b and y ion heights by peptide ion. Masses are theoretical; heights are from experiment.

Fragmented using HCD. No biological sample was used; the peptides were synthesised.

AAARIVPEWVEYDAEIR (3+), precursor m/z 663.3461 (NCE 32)
{175.119, 8} [y1+]
{288.203, 19} [y2+]
{340.216, 5} [b7++]
{370.220, 2} [b4+]
{417.246, 9} [y3+]
{483.304, 5} [b5+]
{488.283, 31} [y4+]
{497.777, 20} [b9++]
{547.311, 2} [b10++]
{582.372, 47} [b6+]
{603.310, 36} [y5+]
{703.833, 2} [y11++]
{766.373, 67} [y6+]
{808.468, 88} [b8+]
{895.416, 100} [y7+]
{994.547, 67} [b9+]
{1093.615, 7} [b10+]
{1180.563, 6} [y9+]
{1222.658, 6} [b11+]

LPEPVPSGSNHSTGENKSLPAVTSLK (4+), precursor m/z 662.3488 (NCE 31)
{147.113, 14} [y1+]
{211.144, 45} [b2+]
{260.197, 5} [y2+]
{340.187, 49} [b3+]
{347.229, 8} [y3+]
{358.221, 49} [y7++]
{414.763, 2} [y8++]
{437.239, 2} [b4+]
{448.277, 10} [y4+]
{522.327, 3} [y10++]
{536.308, 11} [b5+]
{547.345, 7} [y5+]
{556.969, 2} [y16+++]
{558.278, 4} [b11++]
{577.948, 2} [b17+++]
{579.348, 6} [y11++]
{601.794, 3} [b12++]
{606.959, 8} [b18+++]
{618.382, 7} [y6+]
{623.994, 1} [y18+++]
{643.001, 3} [y19+++]
{644.653, 4} [b19+++]
{652.318, 1} [b13++]
{672.012, 4} [y20+++]
{680.828, 2} [b14++]
{704.362, 100} [y21+++]
{715.435, 90} [y7+]
{737.385, 7} [y22+++]
{745.350, 6} [b15++]
{766.420, 8} [y15++]
{769.736, 17} [y23+++]
{802.371, 6} [b16++]
{812.750, 2} [y24+++]
{828.519, 10} [y8+]
{834.949, 2} [y16++]
{845.101, 2} [y25+++]
{864.446, 1} [b9+]
{866.418, 3} [b17++]
{909.935, 2} [b18++]
{915.551, 20} [y9+]
{963.998, 3} [y19++]
{978.489, 2} [b10+]
{1007.514, 5} [y20++]
{1043.646, 1} [y10+]
{1056.040, 44} [y21++]
{1105.574, 1} [y22++]
{1154.101, 2} [y23++]
{1531.833, 1} [y15+]

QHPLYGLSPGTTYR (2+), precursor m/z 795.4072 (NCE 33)
{175.119, 24} [y1+]
{266.125, 100} [b2+]
{338.182, 7} [y2+]
{363.178, 10} [b3+]
{391.196, 1} [y7++]
{439.230, 5} [y3+]
{476.262, 3} [b4+]
{540.278, 1} [y4+]
{597.299, 4} [y5+]
{614.322, 2} [y11++]
{639.325, 4} [b5+]
{662.848, 6} [y12++]
{694.352, 47} [y6+]
{696.346, 13} [b6+]
{781.384, 40} [y7+]
{894.468, 12} [y8+]
{896.462, 5} [b8+]
{951.489, 54} [y9+]
{1114.553, 41} [y10+]
{1151.584, 4} [b11+]
{1227.637, 9} [y11+]
{1324.690, 71} [y12+]

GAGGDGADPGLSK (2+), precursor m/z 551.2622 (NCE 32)
{129.066, 27} [b2+]
{147.113, 19} [y1+]
{186.087, 15} [b3+]
{234.145, 17} [y2+]
{243.109, 8} [b4+]
{358.136, 9} [b5+]
{404.250, 7} [y4+]
{430.211, 5} [y9++]
{501.303, 100} [y5+]
{616.330, 27} [y6+]
{687.367, 15} [y7+]
{744.389, 33} [y8+]
{859.416, 15} [y9+]
{916.437, 12} [y10+]
{973.458, 21} [y11+]

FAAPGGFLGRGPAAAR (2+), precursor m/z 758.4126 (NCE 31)
{175.119, 80} [y1+]
{219.113, 73} [b2+]
{246.156, 6} [y2+]
{290.150, 23} [b3+]
{434.759, 5} [y9++]
{485.283, 11} [y5+]
{542.305, 42} [y6+]
{613.841, 100} [y13++]
{649.360, 40} [y14++]
{684.878, 23} [y15++]
{761.398, 6} [b8+]
{818.420, 5} [b9+]
{974.521, 12} [b10+]
{1031.542, 12} [b11+]
{1226.675, 8} [y13+]
{1270.669, 8} [b14+]
{1341.706, 32} [b15+]

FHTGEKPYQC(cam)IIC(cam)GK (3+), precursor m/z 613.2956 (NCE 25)
{147.113, 2} [y1+]
{204.134, 4} [y2+]
{285.135, 56} [b2+]
{364.165, 8} [y3+]
{375.685, 1} [y6++]
{386.182, 8} [b3+]
{399.201, 1} [b7++]
{439.715, 2} [y7++]
{477.249, 4} [y4+]
{480.732, 1} [b8++]
{521.246, 1} [y8++]
{544.762, 1} [b9++]
{569.773, 6} [y9++]
{572.246, 2} [b5+]
{590.333, 3} [y5+]
{624.777, 3} [b10++]
{633.820, 5} [y10++]
{681.319, 3} [b11++]
{698.342, 1} [y11++]
{700.341, 2} [b6+]
{726.852, 21} [y12++]
{737.861, 2} [b12++]
{750.364, 7} [y6+]
{777.376, 100} [y13++]
{817.876, 1} [b13++]
{845.906, 1} [y14++]
{846.387, 2} [b14++]
{878.422, 9} [y7+]
{1041.486, 2} [y8+]
{1088.516, 1} [b9+]
{1138.538, 9} [y9+]
{1266.633, 1} [y10+]
{1452.697, 1} [y12+]